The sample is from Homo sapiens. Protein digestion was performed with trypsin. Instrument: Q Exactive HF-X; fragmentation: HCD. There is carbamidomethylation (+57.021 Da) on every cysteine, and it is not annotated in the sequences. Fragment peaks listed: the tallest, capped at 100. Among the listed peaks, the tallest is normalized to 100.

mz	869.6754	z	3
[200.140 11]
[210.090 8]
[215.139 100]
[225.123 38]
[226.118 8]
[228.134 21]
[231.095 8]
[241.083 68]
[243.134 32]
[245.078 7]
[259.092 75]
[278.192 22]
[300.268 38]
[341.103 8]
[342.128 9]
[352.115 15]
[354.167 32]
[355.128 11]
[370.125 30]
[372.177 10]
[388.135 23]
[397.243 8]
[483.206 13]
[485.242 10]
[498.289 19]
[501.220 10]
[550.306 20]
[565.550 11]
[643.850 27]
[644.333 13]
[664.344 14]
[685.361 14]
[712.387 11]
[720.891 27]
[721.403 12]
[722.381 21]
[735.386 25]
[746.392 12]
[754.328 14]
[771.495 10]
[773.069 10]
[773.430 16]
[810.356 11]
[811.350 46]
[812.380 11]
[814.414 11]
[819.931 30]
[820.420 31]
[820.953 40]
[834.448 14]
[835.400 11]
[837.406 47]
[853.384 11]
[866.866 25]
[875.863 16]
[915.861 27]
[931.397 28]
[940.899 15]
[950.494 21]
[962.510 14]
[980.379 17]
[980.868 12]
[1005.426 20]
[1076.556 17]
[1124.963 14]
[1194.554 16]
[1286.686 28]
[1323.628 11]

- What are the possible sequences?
  ELEEEEENS[+79.9663]DEDELDSHTM[+15.9949]VK[+4.0251] (confidence 0.99)

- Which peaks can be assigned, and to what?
  215.139 a2, 225.123 b2-H2O, 243.134 b2, 354.167 b3-H2O, 370.125 EEE-H2O internal, 372.177 b3, 388.135 EEE internal, 397.243 y3, 483.206 b4-H2O, 498.289 y4, 501.220 b4, 722.381 y6, 754.328 y13-H3PO4^2, 811.350 y14-H3PO4^2, 837.406 y7, 915.861 y15-H2O^2, 950.494 y8, 980.379 y16-H2O^2, 980.868 y16-NH3^2, 1194.554 y10

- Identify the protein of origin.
  Serine/threonine-protein kinase 3 (STK3, Q13188), residues 308 to 328.

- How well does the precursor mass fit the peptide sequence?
  We calculate m/z 869.6753, so the error is +0.1 ppm.

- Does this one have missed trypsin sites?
  No, none.

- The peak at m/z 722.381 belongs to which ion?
  You are looking at y6 at m/z 722.381, which corresponds to the last 6 residues (SHTMVK), charge 1+.